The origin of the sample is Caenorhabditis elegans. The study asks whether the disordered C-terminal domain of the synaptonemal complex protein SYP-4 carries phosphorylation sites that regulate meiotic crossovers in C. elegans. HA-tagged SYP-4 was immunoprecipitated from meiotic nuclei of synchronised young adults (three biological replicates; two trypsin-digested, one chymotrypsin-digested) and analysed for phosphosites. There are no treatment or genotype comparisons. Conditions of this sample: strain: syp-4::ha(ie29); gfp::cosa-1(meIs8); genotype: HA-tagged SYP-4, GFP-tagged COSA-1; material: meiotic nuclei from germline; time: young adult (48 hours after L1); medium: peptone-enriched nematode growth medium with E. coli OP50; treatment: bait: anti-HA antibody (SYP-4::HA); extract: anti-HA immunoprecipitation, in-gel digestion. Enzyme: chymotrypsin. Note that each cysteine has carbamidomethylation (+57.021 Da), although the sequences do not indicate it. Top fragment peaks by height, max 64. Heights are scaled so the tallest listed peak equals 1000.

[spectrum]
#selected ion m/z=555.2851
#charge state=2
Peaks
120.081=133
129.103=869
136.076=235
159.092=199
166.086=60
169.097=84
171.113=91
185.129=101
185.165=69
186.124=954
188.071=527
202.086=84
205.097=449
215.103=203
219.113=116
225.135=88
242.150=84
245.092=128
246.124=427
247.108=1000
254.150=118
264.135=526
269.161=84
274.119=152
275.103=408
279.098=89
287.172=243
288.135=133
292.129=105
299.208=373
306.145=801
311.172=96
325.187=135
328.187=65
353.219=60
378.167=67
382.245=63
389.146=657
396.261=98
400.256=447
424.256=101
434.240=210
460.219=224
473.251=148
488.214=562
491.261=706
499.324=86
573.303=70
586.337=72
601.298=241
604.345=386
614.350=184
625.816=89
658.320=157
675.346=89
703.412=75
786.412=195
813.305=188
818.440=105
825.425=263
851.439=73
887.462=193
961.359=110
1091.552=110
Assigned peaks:
205.10	y1 +W
306.15	y2 +T
434.24	y3 +K
491.26	y4 +G
604.35	y5 +I
703.41	y6 +V
818.44	y7 +D
292.13	b2 +QY
288.14	y2-18
473.25	y4-18
586.34	y5-18
274.12	b2-18
275.10	b2-17
389.15	b3-18
488.21	b4-18
601.30	b5-18
658.32	b6-18
786.41	b7-18
887.46	b8-18
264.14	a2
171.11	int IG
186.12	int GK
215.10	int DV
269.16	int GKT-18
279.10	int YD
287.17	int GKT
299.21	int IGK
328.19	int DVI
378.17	int YDV
400.26	int IGKT
136.08	immonium Y
159.09	immonium W
Possible identities: {"QYDVIGKTW": 0.99}
Formula: C52H76N12O15
Theoretical neutral mass: 1108.5553 Da
Matched intensity: 61%
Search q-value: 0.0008
Protein match: Eukaryotic translation initiation factor 3 subunit L (eif-3.L, Q95QW0)
Residues: 328-336
Species: Caenorhabditis elegans
Precursor neutral mass: 1108.556 Da
Residues the ladder does not order: Q1-Y2